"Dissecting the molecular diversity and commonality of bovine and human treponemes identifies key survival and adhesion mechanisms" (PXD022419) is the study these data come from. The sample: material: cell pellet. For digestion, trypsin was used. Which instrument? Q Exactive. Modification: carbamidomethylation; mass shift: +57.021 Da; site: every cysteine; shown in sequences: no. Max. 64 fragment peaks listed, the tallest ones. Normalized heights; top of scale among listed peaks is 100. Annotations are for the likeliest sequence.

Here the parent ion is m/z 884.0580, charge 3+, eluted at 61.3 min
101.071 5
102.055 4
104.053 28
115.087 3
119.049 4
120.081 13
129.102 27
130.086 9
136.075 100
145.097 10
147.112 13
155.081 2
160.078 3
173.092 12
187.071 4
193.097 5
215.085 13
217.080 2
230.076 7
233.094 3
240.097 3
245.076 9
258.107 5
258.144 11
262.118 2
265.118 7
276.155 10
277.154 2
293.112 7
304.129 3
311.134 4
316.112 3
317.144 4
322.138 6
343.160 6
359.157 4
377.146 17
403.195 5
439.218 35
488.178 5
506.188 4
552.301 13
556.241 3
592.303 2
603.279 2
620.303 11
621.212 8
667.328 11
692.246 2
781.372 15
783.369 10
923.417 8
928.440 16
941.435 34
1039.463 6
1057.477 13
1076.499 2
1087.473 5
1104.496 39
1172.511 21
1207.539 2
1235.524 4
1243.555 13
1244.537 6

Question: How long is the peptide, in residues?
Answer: It contains 22 residues.

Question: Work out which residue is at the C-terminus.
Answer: Lysine, K.

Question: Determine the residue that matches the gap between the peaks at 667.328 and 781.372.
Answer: Gap: 114.044 | Match: asparagine (N) | Residue mass: 114.043

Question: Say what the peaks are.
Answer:
147.112: y1
276.155: y2
439.218: y3
552.301: y4
667.328: y5
781.372: y6
928.440: y7
1057.477: y8
1172.511: y9
1243.555: y10
620.303: b5
783.369: b6
941.435: b8
1104.496: b9
129.102: y1-H2O
130.086: y1-NH3
258.144: y2-H2O
1039.463: y8-H2O
403.195: b3-H2O
603.279: b5-NH3
923.417: b8-H2O
1087.473: b9-NH3
1076.499: a9
145.097: int. TA-CO
155.081: int. TA-H2O
173.092: int. TA
187.071: int. AD
215.085: int. MT-H2O
217.080: int. DE-CO
230.076: int. ND
233.094: int. MT
240.097: int. EQ-H2O
245.076: int. DE
258.107: int. EQ
262.118: int. FN
265.118: int. YT
277.154: int. IY
293.112: int. YE
304.129: int. YTG-H2O
316.112: int. ADE
322.138: int. YTG
343.160: int. NDI
359.157: int. TAAD
377.146: int. FND
506.188: int. DEFN
101.071: immonium Q
102.055: immonium E
104.053: immonium M
120.081: immonium F
136.075: immonium Y

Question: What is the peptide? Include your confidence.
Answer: KYEQAYTGYMTAADEFNDIYEK
Assignment confidence: almost certain

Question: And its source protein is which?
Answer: Treponemal membrane protein A (HMPREF9195_01440, A0AA87NPU8, Treponema medium), residues 231 to 252.